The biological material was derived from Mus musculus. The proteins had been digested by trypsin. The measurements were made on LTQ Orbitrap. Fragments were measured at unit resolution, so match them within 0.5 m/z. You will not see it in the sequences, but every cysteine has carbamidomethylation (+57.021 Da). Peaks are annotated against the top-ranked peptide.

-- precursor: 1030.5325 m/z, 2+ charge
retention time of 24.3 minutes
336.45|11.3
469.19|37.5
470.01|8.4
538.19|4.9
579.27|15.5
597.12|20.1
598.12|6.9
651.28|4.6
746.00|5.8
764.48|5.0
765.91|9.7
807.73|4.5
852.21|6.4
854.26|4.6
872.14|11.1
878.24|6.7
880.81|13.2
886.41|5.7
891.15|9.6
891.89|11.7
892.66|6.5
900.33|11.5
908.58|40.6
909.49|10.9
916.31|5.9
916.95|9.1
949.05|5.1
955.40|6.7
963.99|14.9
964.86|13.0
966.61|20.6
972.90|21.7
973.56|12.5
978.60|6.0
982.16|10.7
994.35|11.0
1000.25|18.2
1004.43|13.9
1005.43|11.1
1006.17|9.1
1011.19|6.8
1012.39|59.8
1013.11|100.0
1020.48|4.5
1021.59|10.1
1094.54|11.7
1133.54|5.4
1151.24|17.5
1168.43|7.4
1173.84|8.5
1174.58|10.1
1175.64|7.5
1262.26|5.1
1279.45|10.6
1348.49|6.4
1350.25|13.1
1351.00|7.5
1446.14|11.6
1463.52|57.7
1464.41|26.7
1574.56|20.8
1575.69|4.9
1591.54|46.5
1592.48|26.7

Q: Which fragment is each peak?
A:
m/z 469.19: y4
m/z 597.12: y5 +K
m/z 1174.58: y10
m/z 765.91: y13^2 +NNQ
m/z 880.81: y15^2 +ET
m/z 916.31: y16^2 +A
m/z 972.90: y17^2 +L
m/z 1151.24: b10
m/z 1279.45: b11 +Q
m/z 1350.25: b12 +A
m/z 1463.52: b13 +L
m/z 1591.54: b14 +K
m/z 908.58: b16^2 +PQ
m/z 1020.48: y9-NH3
m/z 963.99: y17-H2O^2
m/z 1006.17: b9-NH3
m/z 1262.26: b11-NH3
m/z 1574.56: b14-NH3
m/z 1021.59: prec-H2O^2
m/z 470.01: y4 isotope
m/z 598.12: y5 isotope
m/z 1175.64: y10 isotope
m/z 1464.41: b13 isotope
m/z 1575.69: b14-NH3 isotope
m/z 1592.48: b14 isotope

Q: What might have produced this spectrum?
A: {"DLAETNNQHQQALKPQPK": 0.99}